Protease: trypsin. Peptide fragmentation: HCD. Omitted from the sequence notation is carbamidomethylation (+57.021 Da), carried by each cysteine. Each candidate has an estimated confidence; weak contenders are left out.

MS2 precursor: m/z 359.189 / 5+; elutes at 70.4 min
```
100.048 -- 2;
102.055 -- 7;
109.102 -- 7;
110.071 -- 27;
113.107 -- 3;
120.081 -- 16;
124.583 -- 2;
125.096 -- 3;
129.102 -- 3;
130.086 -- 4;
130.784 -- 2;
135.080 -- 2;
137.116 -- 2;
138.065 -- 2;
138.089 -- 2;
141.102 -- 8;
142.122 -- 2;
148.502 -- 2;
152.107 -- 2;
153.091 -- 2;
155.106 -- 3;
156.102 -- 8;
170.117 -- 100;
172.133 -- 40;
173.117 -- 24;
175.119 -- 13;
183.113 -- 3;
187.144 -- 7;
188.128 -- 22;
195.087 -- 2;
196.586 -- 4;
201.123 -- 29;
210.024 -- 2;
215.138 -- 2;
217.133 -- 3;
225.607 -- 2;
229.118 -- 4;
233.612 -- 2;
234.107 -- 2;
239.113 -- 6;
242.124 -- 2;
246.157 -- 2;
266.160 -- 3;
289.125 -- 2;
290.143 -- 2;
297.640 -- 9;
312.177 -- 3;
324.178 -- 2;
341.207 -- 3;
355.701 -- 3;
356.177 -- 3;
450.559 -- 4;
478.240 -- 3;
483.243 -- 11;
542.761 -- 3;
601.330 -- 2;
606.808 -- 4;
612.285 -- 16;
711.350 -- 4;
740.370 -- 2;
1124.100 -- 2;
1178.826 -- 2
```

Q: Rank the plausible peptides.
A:
* DIITHKPFEVEGNHR	high, 99%

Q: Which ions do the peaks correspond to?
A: {"201.12": "a2", "110.07": "Imm-H", "612.29": "y5", "120.08": "Imm-F", "175.12": "y1", "483.24": "y4", "297.64": "y5-H2O 2+", "102.06": "Imm-E", "450.56": "y11 3+", "606.81": "y10 2+", "711.35": "y6", "229.12": "b2", "356.18": "y6 2+", "542.76": "y9 2+", "312.18": "y2", "233.61": "y4-NH3 2+", "242.12": "y4 2+"}

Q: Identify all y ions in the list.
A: y1, y2, y4, y5, y6, y9, y10 and y11.

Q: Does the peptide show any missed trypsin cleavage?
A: Zero.

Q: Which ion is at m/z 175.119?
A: That's y1 at m/z 175.119, in other words the last residue (R), charge 1+.

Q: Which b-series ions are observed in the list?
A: b2.